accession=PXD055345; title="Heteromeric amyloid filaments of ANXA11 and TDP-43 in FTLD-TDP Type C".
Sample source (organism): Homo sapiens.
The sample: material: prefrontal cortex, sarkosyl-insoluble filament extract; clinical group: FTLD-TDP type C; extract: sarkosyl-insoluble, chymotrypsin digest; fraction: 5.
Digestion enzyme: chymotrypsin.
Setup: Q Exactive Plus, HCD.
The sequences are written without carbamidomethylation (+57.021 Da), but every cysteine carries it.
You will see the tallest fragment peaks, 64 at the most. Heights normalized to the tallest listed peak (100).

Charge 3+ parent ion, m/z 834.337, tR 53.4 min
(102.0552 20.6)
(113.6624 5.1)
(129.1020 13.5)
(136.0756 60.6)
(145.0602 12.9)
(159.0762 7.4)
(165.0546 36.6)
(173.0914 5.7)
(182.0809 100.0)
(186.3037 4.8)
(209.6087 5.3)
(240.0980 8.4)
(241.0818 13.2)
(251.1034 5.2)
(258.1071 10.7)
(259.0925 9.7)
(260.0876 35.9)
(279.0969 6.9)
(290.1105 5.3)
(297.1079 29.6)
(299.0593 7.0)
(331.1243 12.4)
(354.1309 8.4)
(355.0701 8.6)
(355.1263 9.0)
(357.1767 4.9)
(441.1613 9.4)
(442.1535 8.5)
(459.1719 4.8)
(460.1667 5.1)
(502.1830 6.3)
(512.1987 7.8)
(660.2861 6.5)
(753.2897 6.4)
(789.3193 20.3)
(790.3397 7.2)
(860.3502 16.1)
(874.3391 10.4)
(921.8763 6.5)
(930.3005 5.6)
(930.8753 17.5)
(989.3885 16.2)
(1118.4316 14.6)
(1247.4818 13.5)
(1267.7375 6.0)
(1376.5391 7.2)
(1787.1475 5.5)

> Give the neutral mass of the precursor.
2499.989 Da, i.e. (m/z − 1.00728) × 3.

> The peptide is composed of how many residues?
It has 22 residues.

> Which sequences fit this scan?
KTEGDEEAEEEQEENLEASGDY
ID confidence: 99%

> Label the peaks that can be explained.
- 102.0552: Imm-E
- 136.0756: Imm-Y
- 145.0602: int. SG
- 159.0762: int. AS
- 182.0809: y1
- 240.0980: int. EQ-H2O
- 241.0818: int. EE-H2O
- 258.1071: int. EQ
- 259.0925: int. EE
- 260.0876: int. SGD
- 279.0969: y2-H2O
- 297.1079: y2
- 331.1243: int. ASGD
- 354.1309: y3
- 357.1767: int. ENL
- 441.1613: y4
- 459.1719: int. EEAE
- 512.1987: y5
- 660.2861: b6
- 789.3193: b7
- 860.3502: b8
- 874.3391: b15^2+
- 921.8763: b16-H2O^2+
- 930.8753: b16^2+
- 989.3885: b9
- 1118.4316: b10
- 1247.4818: b11

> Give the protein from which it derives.
X-ray repair cross-complementing protein 6 (XRCC6, P12956), residues 9 to 30.

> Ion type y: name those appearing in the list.
y1, y2, y3, y4 and y5.

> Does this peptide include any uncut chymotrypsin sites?
Yes: after L16 (1 in all).